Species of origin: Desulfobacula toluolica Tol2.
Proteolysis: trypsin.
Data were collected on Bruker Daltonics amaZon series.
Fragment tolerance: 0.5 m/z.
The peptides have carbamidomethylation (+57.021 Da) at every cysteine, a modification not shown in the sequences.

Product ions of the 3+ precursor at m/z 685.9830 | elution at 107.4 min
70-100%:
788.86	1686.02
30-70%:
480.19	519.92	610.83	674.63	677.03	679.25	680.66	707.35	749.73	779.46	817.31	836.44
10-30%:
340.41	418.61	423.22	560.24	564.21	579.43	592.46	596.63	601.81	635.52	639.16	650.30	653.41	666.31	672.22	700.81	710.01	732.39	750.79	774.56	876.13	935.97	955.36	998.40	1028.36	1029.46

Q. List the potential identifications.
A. LADYHVTESGFGADIGFEK (confidence 0.99)

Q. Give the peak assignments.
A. [(423.22, "y3"), (480.19, "y4"), (779.46, "y7"), (836.44, "y8"), (418.61, "y8^2"), (564.21, "y11^2"), (679.25, "y13^2"), (610.83, "b11^2"), (639.16, "b12^2"), (674.63, "b13^2"), (732.39, "b14^2"), (788.86, "b15^2"), (817.31, "b16^2"), (955.36, "b18^2"), (998.40, "b9-18"), (601.81, "b11-18^2")]

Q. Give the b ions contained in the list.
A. b11, b12, b13, b14, b15, b16 and b18.

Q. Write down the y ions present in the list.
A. y3, y4, y7, y8, y11 and y13.

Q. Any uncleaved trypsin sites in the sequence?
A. Zero missed sites.